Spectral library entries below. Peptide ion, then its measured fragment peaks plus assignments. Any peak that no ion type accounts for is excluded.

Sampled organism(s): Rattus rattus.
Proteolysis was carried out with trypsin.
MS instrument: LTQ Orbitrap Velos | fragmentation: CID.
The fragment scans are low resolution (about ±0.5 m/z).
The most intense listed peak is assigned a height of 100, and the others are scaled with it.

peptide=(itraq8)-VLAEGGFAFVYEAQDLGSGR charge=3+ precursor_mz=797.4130
* 604.21/40 = y6
* 648.38/100 = b10++
* 714.28/23 = y7-H2O
* 729.98/37 = b11++
* 732.19/47 = y7
* 733.28/19 = y7 13C
* 803.13/25 = y8
* 932.19/32 = y9
* 951.84/48 = b15++
* 1008.21/58 = b16++
* 1036.52/92 = b17++
* 1080.27/21 = b18++
* 1295.70/95 = b10
* 1296.87/43 = b10 13C
How sure: near certain, 99%

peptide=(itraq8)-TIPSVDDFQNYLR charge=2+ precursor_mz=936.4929
* 406.49/10 = b1
* 491.58/7 = a2
* 501.36/22 = b2-H2O
* 519.40/16 = b2
* 565.39/6 = y4
* 703.55/7 = b4
* 840.58/63 = y6
* 841.61/11 = y6 13C
* 955.66/25 = y7
* 956.70/16 = y7 13C
* 1032.73/28 = b7
* 1033.71/18 = b7 13C
* 1070.66/21 = y8
* 1256.78/9 = y10
* 1336.78/9 = y11-NH3
* 1353.89/100 = y11
* 1354.92/86 = y11 13C
* 1466.79/19 = y12
* 1567.92/31 = b11-NH3
* 1568.89/14 = b11-NH3 13C
How sure: near certain, 99%

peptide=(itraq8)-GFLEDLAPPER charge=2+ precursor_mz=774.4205
* 362.41/20 = b1
* 401.36/5 = y3
* 480.41/14 = y4-H2O
* 481.38/20 = a2 or y4-NH3
* 498.35/70 = y4
* 499.45/11 = y4 13C
* 509.36/28 = b2
* 569.35/9 = y5
* 594.62/6 = a3
* 622.64/11 = b3
* 682.50/100 = y6
* 683.51/49 = y6 13C
* 723.57/10 = a4
* 797.52/26 = y7
* 798.54/14 = y7 13C
* 866.53/90 = b5
* 867.62/23 = b5 13C
* 926.65/10 = y8
* 1039.66/11 = y9
* 1050.62/43 = b7
* 1051.69/22 = b7 13C
* 1186.72/9 = y10
How sure: near certain, 99%

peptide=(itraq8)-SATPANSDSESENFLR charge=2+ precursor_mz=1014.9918
* 392.27/21 = b1
* 445.29/11 = b2-H2O
* 463.39/22 = b2
* 536.31/13 = a3
* 546.32/14 = b3-H2O
* 549.47/22 = y4
* 564.38/51 = b3
* 765.60/8 = y6
* 981.63/100 = y8
* 982.54/35 = y8 13C
* 1030.69/10 = b8-H2O
* 1048.77/24 = b8
* 1049.57/9 = b8 13C
* 1183.55/12 = y10
* 1297.92/8 = y11
* 1368.90/16 = y12
* 1465.73/60 = y13
* 1466.78/61 = y13 13C
* 1480.70/14 = b12
* 1566.84/16 = y14
* 1567.69/12 = y14 13C
* 1637.83/23 = y15
* 1639.00/19 = y15 13C
* 1724.87/48 = b14-NH3
* 1726.02/24 = b14-NH3 13C
How sure: near certain, 99%

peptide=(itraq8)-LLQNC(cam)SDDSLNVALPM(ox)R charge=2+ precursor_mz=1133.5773
* 418.36/50 = b1
* 419.34/29 = y3
* 531.42/27 = b2
* 1250.89/100 = b8
* 1251.82/56 = b8 13C
* 1663.93/35 = b12
* 1664.88/24 = b12 13C
* 1735.01/33 = b13
* 1848.05/82 = b14
How sure: near certain, 99%